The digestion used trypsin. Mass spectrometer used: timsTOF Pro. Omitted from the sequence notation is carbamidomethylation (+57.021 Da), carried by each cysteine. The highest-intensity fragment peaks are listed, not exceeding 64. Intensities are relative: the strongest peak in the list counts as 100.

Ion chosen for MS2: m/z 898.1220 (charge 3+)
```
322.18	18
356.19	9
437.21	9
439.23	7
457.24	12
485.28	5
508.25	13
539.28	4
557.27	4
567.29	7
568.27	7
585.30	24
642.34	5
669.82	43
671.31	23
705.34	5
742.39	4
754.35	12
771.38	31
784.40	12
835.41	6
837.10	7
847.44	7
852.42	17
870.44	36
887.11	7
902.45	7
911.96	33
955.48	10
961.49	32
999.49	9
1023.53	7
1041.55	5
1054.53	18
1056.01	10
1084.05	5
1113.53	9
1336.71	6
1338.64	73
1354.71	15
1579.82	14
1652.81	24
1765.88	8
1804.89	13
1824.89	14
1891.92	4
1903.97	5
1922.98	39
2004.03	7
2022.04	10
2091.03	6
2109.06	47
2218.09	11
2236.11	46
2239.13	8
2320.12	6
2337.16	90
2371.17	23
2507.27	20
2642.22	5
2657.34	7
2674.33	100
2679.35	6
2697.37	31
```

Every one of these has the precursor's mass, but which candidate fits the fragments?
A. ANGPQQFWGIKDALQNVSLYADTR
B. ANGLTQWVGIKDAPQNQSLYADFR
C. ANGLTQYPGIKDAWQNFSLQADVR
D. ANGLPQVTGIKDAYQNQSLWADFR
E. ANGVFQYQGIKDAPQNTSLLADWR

B

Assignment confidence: 99%
Fragment ions:
322.18: y2+
356.19: b4+
437.21: y3+
439.23: b5-H2O+
457.24: b5+
508.25: y4+
557.27: y9++
567.29: b6-H2O+
568.27: b6-NH3+
585.30: b6+
642.34: b12++
669.82: y11++
671.31: y5+
705.34: y12++
754.35: b7-NH3+
771.38: b7+
784.40: y6+
847.44: b16++
870.44: b8+
911.96: y16++
961.49: y17++
999.49: y8+
1023.53: b10-NH3+
1054.53: y18++
1084.05: b20-H2O++
1113.53: y9+
1336.71: b13-H2O+
1338.64: y11+
1354.71: b13+
1579.82: b15+
1652.81: y14+
1765.88: y15+
1804.89: b17-NH3+
1891.92: b18-NH3+
1903.97: y17-H2O+
2004.03: b19-H2O+
2022.04: b19+
2091.03: y18-NH3+
2218.09: y19-H2O+
2236.11: y19+
2239.13: b21-NH3+
2320.12: y20-NH3+
2337.16: y20+
2371.17: b22+
2507.27: y22+